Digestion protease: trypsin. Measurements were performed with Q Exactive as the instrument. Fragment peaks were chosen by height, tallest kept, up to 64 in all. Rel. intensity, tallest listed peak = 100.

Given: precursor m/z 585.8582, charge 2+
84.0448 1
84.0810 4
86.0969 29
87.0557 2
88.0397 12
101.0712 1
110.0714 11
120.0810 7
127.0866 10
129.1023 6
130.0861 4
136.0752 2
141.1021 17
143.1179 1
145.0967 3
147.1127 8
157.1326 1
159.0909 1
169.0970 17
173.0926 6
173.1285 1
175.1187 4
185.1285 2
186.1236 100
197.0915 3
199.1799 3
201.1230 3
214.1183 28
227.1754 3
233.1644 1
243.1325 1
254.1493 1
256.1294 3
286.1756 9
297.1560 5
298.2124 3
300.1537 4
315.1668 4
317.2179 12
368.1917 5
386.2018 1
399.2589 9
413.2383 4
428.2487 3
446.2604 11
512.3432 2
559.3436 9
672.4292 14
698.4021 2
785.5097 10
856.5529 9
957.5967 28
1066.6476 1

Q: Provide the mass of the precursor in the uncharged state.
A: Applying (m/z − 1.00728) × 2 yields 1169.702 Da.

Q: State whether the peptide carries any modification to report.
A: No modifications to list.

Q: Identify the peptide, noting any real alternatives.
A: NVTAILLEGLK
How sure: secure, 99%

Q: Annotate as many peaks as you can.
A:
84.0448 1 Imm-E-H2O
84.0810 4 Imm-K-NH3
86.0969 29 Imm-L/I
87.0557 2 a1
88.0397 12 ?
101.0712 1 ?
110.0714 11 ?
120.0810 7 ?
127.0866 10 ?
129.1023 6 y1-H2O
130.0861 4 y1-NH3
136.0752 2 ?
141.1021 17 ?
143.1179 1 ?
145.0967 3 int. TA-CO
147.1127 8 y1
157.1326 1 int. AI-CO
159.0909 1 ?
169.0970 17 ?
173.0926 6 int. TA
173.1285 1 int. VT-CO
175.1187 4 ?
185.1285 2 int. AI
186.1236 100 a2
197.0915 3 b2-NH3
199.1799 3 int. IL-CO
201.1230 3 int. VT
214.1183 28 b2
227.1754 3 int. IL
233.1644 1 ?
243.1325 1 int. LE
254.1493 1 ?
256.1294 3 ?
286.1756 9 int. TAI
297.1560 5 b3-H2O
298.2124 3 int. AIL
300.1537 4 int. LEG
315.1668 4 b3
317.2179 12 y3
368.1917 5 b4-H2O
386.2018 1 b4
399.2589 9 int. TAIL
413.2383 4 int. LLEG
428.2487 3 y4-H2O
446.2604 11 y4
512.3432 2 ?
559.3436 9 y5
672.4292 14 y6
698.4021 2 ?
785.5097 10 y7
856.5529 9 y8
957.5967 28 y9
1066.6476 1 ?

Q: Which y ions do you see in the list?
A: y1, y3, y4, y5, y6, y7, y8 and y9.

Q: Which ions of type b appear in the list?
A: b2, b3 and b4.